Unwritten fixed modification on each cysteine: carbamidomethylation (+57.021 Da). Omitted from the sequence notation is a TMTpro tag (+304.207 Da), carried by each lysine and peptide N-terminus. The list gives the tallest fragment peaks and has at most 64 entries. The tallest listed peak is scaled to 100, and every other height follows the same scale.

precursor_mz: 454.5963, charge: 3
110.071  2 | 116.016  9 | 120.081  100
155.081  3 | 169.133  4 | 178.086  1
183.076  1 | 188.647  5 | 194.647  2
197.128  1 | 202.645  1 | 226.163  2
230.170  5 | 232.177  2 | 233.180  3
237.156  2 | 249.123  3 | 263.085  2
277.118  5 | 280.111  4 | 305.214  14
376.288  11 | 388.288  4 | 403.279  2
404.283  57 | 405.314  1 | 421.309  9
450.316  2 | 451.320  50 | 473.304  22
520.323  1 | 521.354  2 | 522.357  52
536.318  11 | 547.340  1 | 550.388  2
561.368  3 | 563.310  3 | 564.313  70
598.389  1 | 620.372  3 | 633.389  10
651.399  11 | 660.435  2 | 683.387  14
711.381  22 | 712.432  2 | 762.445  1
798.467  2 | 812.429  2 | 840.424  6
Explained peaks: 120.081 -> immonium F, 226.163 -> y1²⁺, 249.123 -> int. FE-CO, 277.118 -> int. FE, 305.214 -> whole tag, 451.320 -> y1, 522.357 -> y2, 536.318 -> a3, 564.313 -> b3, 633.389 -> y3-H2O, 651.399 -> y3, 683.387 -> a4, 711.381 -> b4, 798.467 -> y4, 812.429 -> a5, 840.424 -> b5
ID: MAGFEAK
Match confidence: highly likely, 95%
Calculated monoisotopic mass: 1360.7670 Da; Error: +0.0 ppm; Explained intensity: 68%; Bond coverage: 4 of 6; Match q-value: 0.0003; Organism: Rattus norvegicus; Stretches of unproven order: M1-G3

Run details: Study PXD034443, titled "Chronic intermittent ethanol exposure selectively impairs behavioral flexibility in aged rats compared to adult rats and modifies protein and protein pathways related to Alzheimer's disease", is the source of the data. Sample species: Rattus norvegicus. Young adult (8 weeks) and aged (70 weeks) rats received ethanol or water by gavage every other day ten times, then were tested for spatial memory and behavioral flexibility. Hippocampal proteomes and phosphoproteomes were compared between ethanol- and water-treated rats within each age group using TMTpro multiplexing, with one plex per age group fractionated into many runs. Sample conditions: material: hippocampus; time: aged (70 weeks old at start); tmt mix: ethanol gavage and water gavage rats; fraction: 8. The proteins underwent trypsin digestion. Spectra from Q Exactive HF.